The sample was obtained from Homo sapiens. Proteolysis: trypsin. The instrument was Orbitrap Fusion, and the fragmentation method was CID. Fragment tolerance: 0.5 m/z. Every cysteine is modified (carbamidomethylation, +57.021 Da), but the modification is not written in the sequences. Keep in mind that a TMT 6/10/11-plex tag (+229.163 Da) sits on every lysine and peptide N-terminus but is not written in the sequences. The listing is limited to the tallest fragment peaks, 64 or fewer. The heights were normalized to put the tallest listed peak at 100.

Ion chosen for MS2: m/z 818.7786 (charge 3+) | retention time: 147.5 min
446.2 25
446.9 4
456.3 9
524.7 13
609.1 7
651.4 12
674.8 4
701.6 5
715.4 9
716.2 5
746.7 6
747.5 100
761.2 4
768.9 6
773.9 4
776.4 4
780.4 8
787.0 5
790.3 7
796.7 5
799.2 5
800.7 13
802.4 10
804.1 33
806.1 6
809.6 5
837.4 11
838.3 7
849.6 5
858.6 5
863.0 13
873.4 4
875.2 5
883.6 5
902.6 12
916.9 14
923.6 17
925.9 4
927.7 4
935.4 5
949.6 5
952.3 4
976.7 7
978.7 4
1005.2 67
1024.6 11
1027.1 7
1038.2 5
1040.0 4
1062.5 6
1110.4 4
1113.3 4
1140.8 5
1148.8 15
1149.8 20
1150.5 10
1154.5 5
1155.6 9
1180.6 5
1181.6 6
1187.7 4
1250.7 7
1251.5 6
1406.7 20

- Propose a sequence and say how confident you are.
  TDYPWRPALTPFEFQK
Confidence: 99%
Could also be: nothing close

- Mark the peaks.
  1005.2 y14++
446.2 b2
1406.7 y10
923.6 y13++
524.7 b6++
902.6 b13++
651.4 y3
1024.6 y6
780.4 y4
1062.5 y15++
1040.0 b15++

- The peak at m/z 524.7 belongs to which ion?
  The peak at m/z 524.7 comes from b6++, that is, the first 6 residues (TDYPWR), charge 2+.

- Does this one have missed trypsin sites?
  None were missed.

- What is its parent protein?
  Laminin subunit gamma-1 (LAMC1, P11047), residues 631 to 646.

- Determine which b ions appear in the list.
  b2, b6, b13 and b15.